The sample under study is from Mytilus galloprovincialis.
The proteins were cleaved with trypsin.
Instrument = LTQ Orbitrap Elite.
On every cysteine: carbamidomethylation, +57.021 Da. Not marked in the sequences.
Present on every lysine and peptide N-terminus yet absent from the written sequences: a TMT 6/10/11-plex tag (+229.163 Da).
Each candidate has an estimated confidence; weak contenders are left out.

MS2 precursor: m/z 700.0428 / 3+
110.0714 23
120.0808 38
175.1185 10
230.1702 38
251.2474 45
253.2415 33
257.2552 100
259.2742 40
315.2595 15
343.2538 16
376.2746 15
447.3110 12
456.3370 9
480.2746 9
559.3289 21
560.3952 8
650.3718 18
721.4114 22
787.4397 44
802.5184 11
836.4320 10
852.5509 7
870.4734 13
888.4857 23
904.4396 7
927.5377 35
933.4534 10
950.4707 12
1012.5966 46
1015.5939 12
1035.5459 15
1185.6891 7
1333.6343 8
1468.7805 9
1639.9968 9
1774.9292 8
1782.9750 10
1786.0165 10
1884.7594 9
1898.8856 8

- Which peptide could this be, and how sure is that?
  TVELDTFLNDAPIQHR
Est. probability: 0.99

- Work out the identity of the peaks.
  y1 175.1185, y5 650.3718, y6 721.4114, y7 836.4320, y8 950.4707, b3 559.3289, b5 787.4397, b6 888.4857, b7 1035.5459, y8-NH3 933.4534, b6-H2O 870.4734, imm H 110.0714, imm F 120.0808, intact tag 230.1702

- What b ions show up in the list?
  b3, b5, b6 and b7.